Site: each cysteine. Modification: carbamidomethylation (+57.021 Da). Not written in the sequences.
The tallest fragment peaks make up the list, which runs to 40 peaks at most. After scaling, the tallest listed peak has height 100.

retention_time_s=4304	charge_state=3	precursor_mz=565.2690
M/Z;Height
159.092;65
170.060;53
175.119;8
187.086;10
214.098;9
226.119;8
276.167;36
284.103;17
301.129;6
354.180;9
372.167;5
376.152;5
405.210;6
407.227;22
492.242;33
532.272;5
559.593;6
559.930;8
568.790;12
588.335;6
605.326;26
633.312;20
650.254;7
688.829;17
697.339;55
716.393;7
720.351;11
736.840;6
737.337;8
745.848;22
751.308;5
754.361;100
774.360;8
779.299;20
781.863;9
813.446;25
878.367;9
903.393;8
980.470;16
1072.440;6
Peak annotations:
* 175.119 = y1 +R
* 276.167 = y2 +T
* 405.210 = y3 +E
* 492.242 = y4 +S
* 605.326 = y5 +I
* 720.351 = y6 +D
* 980.470 = y8 +PY
* 568.790 = y9²⁺ +R
* 633.312 = y10²⁺ +E
* 697.339 = y11²⁺ +Q
* 754.361 = y12²⁺ +N
* 301.129 = b2 +WN
* 688.829 = y11-NH3²⁺
* 745.848 = y12-NH3²⁺
* 284.103 = b2-NH3
* 1072.440 = b8-NH3
* 559.593 = prec-NH3³⁺
* 376.152 = internal-PYD
* 159.092 = imm(W)
* 559.930 = prec-NH3³⁺ isotope
Possible sequences:
1) WNQERPYDISETR, firm
Mods: none
Calculated mass: 1692.7856 Da
Mass error: -0.3 ppm
Matched intensity: 66%
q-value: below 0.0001
Likely interfering peptide: FSHYDEVPQQIAEK [z=3] - b3 372.167, y5 588.335, b5 650.254, y6 716.393, b6 779.299, y7 813.446, b7 878.367

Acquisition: Organism: Aquifex aeolicus. Digestion protease: trypsin. Spectra were acquired by HCD fragmentation; the instrument was Q Exactive.